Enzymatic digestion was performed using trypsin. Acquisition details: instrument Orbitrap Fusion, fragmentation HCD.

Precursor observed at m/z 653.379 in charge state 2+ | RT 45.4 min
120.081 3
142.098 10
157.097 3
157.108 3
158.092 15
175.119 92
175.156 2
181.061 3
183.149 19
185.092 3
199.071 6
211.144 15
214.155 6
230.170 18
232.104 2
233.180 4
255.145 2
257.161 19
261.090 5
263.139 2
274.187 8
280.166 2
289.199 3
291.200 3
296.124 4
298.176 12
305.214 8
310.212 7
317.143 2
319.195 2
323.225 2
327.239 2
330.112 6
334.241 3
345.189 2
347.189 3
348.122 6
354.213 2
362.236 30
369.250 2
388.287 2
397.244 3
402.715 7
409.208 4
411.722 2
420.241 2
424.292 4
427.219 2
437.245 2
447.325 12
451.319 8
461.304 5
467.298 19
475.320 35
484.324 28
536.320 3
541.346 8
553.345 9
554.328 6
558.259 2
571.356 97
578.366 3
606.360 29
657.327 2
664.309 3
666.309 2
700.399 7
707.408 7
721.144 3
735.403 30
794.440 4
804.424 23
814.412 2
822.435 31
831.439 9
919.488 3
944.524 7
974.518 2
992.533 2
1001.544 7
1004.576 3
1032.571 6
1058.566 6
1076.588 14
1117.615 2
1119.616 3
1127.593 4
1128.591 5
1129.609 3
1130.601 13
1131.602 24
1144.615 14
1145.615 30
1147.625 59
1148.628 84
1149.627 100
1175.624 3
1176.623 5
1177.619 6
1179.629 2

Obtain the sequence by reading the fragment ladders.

Neutral precursor mass: 1304.743 Da, from m/z 653.379 at charge 2+.

Stepping through the y ions from the C-terminus, beginning from water plus a proton (19.018):
y1 175.119: +156.101 = R
y2 274.187: +99.068 = V
y4 484.324: +210.137 = a gap (could be L/I + P, in either order)
y5 571.356: +87.032 = S
y6 700.399: +129.043 = E
y7 831.439: +131.040 = M
y8 944.524: +113.085 = L/I
Step from the last y ion to MH+: 361.23 = G with the terminal +304.21

b series from the N-terminal end, starting value H+ (1.007):
b1 362.236: +361.229 = G with the terminal +304.21
b2 475.320: +113.084 = L/I
b3 606.360: +131.040 = M
b4 735.403: +129.043 = E
b5 822.435: +87.032 = S
b6 919.488: +97.053 = P
b7 1032.571: +113.083 = L/I
Taking water and the last b ion from MH+ leaves 255.17 = a gap (could be R + V, in either order)

Peptide match [TMTpro]-GIMESPIVR; calc. mass 1304.745 Da. Telling L from I takes more than these masses.

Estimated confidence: 0.99
Interpreted peaks:
157.10,internal SP-CO
157.11,y1-H2O
158.09,y1-NH3
175.12,y1
183.15,internal PI-CO
185.09,internal SP
211.14,internal PI
257.16,y2-NH3
261.09,internal ME
274.19,y2
280.17,internal SPI-H2O
298.18,internal SPI
305.21,whole tag
310.21,internal PIV
330.11,internal MES-H2O
334.24,a1
348.12,internal MES
362.24,b1
397.24,internal SPIV
427.22,internal ESPI
447.33,a2
467.30,y4-NH3
475.32,b2
484.32,y4
553.35,y5-H2O
554.33,y5-NH3
571.36,y5
578.37,a3
606.36,b3
700.40,y6
707.41,a4
735.40,b4
794.44,a5
804.42,b5-H2O
814.41,y7-NH3
822.44,b5
831.44,y7
919.49,b6
944.52,y8
1004.58,a7
1032.57,b7